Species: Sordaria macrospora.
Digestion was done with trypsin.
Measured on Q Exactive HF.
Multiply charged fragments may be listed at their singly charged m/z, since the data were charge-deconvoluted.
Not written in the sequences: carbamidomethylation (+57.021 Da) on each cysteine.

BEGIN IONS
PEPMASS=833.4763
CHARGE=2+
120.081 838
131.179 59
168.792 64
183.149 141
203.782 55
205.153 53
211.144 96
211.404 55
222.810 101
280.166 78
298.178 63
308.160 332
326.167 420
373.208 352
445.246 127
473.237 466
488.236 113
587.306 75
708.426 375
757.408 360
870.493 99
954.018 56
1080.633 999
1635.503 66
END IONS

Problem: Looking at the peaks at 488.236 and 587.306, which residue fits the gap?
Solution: The residue matching the gap of 99.070 is valine (V), residue mass 99.068.

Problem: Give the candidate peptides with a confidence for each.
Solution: [Gln->pyro-Glu]-QTIFLPLIGLVDPEK (0.99)

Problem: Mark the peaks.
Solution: 1080.633: y10, 120.081: imm(F), 473.237: b4, 326.167: b3, 757.408: y7, 373.208: y3, 308.160: b3-H2O, 183.149: int. LP-CO, 445.246: a4, 488.236: y4, 870.493: y8, 211.144: int. LP, 587.306: y5, 298.178: a3